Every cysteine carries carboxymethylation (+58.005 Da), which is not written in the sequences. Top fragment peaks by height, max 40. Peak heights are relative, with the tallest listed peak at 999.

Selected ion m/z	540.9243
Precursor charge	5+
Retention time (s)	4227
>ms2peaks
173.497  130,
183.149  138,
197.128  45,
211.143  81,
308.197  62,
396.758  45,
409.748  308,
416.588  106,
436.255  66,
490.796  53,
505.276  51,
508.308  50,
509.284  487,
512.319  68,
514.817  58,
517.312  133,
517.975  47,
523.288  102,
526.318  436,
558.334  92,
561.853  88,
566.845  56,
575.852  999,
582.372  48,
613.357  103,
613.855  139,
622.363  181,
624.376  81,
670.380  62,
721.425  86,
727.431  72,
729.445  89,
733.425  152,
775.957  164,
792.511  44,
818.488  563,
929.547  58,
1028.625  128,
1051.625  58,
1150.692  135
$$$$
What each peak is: 509.28 = y4 | 622.36 = y5 | 818.49 = y7 | 409.75 = y7²⁺ | 1028.63 = y9 | 514.82 = y9²⁺ | 558.33 = y10²⁺ | 727.43 = y13²⁺ | 775.96 = y14²⁺ | 582.37 = b5 | 792.51 = b7 | 396.76 = b7²⁺ | 490.80 = b9²⁺ | 1051.63 = b10 | 526.32 = b10²⁺ | 1150.69 = b11 | 575.85 = b11²⁺ | 624.38 = b12²⁺ | 416.59 = b12³⁺ | 729.45 = b14²⁺ | 613.36 = y11-H2O²⁺ | 517.31 = b10-H2O²⁺ | 566.85 = b11-H2O²⁺ | 183.15 = int PI-CO | 197.13 = int VP | 211.14 = int PI | 308.20 = int PIP | 436.26 = int PPIQ | 523.29 = int PPIQS | 613.86 = y11-H2O²⁺ 13C
Assignment: SKRPIPISTAVPPIQSPLPVIPHQK
Confidence: firm, 99%
Close rivals: none in contention
Mods: none | Formula: C125H210N34O32 | Monoisotopic mass: 2699.5850 Da | Precursor error: +0.0 ppm | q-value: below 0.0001 | Residues whose order the peaks leave open: S1-I5, P6-I7, S8-T9, P13-I14, P17-L18, P19-V20, P22-K25

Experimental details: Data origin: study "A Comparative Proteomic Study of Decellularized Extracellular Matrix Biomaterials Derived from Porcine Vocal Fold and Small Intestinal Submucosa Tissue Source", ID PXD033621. Sample species: Sus scrofa. Conditions of this sample: material: vocal fold; treatment: native (not decellularized). Digest: trypsin. Recorded on Orbitrap Fusion.